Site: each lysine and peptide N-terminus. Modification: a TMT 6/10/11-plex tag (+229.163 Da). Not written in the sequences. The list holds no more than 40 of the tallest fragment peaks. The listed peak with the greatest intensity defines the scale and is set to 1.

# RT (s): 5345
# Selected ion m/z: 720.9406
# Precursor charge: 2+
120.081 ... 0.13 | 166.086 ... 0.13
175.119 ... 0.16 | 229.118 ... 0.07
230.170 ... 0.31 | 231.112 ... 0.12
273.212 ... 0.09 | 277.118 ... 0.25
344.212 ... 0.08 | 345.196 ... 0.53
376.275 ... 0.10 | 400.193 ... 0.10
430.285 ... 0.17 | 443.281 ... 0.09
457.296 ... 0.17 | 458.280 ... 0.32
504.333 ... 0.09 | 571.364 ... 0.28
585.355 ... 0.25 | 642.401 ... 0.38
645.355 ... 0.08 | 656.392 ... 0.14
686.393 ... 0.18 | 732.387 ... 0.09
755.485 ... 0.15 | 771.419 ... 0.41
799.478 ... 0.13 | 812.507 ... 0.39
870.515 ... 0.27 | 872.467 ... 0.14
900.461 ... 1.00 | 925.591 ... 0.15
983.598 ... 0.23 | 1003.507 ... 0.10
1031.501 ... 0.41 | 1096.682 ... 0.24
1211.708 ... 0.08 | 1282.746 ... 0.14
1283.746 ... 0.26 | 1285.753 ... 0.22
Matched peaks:
y1	175.119
y6	686.393
y7	799.478
y8	870.515
y9	983.598
y10	1096.682
b1	345.196
b2	458.280
b3	571.364
b4	642.401
b5	755.485
b6	812.507
b7	925.591
y3-NH3	400.193
a2	430.285
cleaved tag	230.170
ID: DIIAIGIVNQR
Assignment confidence: 99%
Formula: C61[13C]4H114N17[15N]O18
Share of listed intensity explained: 46%
Backbone bonds with an ion: 8 of 10
Order not shown by the fragments: V8-Q10

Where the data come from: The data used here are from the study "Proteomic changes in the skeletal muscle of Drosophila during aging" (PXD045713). Species sampled: Drosophila melanogaster. Recorded for this sample: run type: fraction series; strain: w1118; material: thorax (skeletal muscle), male; mixed conditions: age 1 week and 8 weeks; fraction: 1. Digest: trypsin. Instrument used: Orbitrap Fusion. Fragmentation used: HCD.